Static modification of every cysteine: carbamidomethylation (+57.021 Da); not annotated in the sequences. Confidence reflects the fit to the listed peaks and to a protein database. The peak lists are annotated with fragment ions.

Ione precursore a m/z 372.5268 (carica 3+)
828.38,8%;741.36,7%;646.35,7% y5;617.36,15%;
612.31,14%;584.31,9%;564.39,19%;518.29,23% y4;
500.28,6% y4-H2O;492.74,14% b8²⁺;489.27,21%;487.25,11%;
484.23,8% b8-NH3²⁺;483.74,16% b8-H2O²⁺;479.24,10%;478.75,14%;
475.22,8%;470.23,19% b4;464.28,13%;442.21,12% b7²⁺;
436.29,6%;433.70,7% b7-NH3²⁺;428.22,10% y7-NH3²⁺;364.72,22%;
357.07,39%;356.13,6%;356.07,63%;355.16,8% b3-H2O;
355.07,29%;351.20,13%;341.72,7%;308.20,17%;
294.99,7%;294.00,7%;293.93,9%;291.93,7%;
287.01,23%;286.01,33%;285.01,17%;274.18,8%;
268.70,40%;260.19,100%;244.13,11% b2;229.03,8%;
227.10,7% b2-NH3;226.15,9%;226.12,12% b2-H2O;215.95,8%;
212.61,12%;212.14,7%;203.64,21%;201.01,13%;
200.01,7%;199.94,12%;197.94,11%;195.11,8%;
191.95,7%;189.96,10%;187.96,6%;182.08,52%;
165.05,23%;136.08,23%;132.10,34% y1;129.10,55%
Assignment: KDEPQRETL - 0.99
Modifications: none | Mass error: -2.9 ppm | Bond coverage: 5 of 8 | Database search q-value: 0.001

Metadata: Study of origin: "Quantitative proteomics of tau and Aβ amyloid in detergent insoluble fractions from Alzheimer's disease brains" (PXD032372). Derived from Homo sapiens. Conditions of this sample: material: frontal cortex; clinical group: Alzheimer's disease. Protein cleavage by Lys-N. Instrument = Orbitrap Eclipse; fragmentation = HCD.